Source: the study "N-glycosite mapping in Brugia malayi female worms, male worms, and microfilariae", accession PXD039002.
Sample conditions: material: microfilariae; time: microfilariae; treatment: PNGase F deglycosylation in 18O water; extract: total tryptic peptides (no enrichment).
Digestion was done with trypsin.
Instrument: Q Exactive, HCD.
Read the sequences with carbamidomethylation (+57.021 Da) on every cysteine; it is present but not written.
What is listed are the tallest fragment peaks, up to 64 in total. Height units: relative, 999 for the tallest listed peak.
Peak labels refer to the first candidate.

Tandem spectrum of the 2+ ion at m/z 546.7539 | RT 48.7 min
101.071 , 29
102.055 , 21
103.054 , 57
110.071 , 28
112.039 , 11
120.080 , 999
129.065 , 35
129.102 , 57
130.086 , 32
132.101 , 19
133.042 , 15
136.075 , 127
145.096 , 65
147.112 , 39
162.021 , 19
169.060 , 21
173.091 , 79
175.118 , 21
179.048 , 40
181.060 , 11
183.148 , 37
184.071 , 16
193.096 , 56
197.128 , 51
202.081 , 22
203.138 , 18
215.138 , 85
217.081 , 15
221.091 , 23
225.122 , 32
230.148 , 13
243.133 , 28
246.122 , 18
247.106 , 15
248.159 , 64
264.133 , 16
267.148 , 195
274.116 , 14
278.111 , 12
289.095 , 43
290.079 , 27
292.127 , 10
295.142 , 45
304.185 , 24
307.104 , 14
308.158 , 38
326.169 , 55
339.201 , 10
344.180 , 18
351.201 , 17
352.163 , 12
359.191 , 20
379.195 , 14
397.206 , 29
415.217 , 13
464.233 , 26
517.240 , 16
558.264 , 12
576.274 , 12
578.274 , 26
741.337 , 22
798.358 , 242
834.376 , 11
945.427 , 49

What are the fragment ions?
{"147.112": "y1 +K", "248.159": "y2 +T", "464.233": "y4 +SE", "578.274": "y5 +N", "741.337": "y6 +Y", "798.358": "y7 +G", "945.427": "y8 +F", "295.142": "b2 +FF", "352.163": "b3 +G", "129.102": "y1-H2O", "130.086": "y1-NH3", "230.148": "y2-H2O", "359.191": "y3-H2O", "267.148": "a2", "184.071": "internal-NS-H2O", "193.096": "internal-GY-CO", "202.081": "internal-NS", "217.081": "internal-SE", "221.091": "internal-GY", "278.111": "internal-YN", "102.055": "imm. E", "120.080": "imm. F", "136.075": "imm. Y"}

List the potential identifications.
FFGYNSETK (confident)

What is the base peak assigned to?
m/z 120.080 is identified as imm. F, representing the immonium ion of phenylalanine.

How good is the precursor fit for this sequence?
The theoretical value, m/z 546.7535, yields a relative error of +0.8 ppm.

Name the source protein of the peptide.
Large ribosomal subunit protein uL18 (bma-rpl-5, A0A0I9N4S6), residues 179 to 187.